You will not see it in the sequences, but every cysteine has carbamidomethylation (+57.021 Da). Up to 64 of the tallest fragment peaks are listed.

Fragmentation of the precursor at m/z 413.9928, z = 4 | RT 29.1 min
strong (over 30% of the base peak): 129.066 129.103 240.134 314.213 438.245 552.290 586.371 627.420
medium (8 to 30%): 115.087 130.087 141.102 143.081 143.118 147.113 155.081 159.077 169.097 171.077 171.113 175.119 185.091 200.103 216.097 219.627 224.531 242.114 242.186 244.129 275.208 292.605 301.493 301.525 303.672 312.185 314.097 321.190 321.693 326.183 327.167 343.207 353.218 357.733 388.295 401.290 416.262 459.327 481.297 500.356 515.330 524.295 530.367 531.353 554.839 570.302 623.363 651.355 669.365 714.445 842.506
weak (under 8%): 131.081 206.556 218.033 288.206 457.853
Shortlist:
#1 EGLRNVAAGASPAALKK 0.99
Elemental formula: C71H125N23O22
Calculated mass: 1651.9370 Da
Error: +3.1 ppm
Backbone bonds with an ion: 10 of 16
Source protein: Chaperonin GroEL (groL, A0ABY6IDB0)
Location: 101-117
Protein's organism: Streptomyces peucetius
Measured neutral mass: 1651.942 Da
Order not fixed by the main ion series: E1-N5, G9-A10
Annotated peaks: y1-H2O = 129.103, y1-NH3 = 130.087, y1 = 147.113, a2 = 159.077, int. AAG = 200.103, int. GAS = 216.097, b4-H2O 2+ = 219.627, int. PAA = 240.134, y2 = 275.208, y6 2+ = 314.213, b6-H2O 2+ = 326.183, int. ASPA = 327.167, int. PAAL = 353.218, y7 2+ = 357.733, y3 = 388.295, b4-H2O = 438.245, y4 = 459.327, y5 = 530.367, b5-H2O = 552.290, b5 = 570.302, y6 = 627.420, b6-H2O = 651.355, b6 = 669.365, y7 = 714.445, y9 = 842.506

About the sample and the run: Species sampled: Streptomyces peucetius subsp. caesius. Proteins were subjected to digestion with trypsin. Instrument: Q Exactive HF; fragmentation: HCD.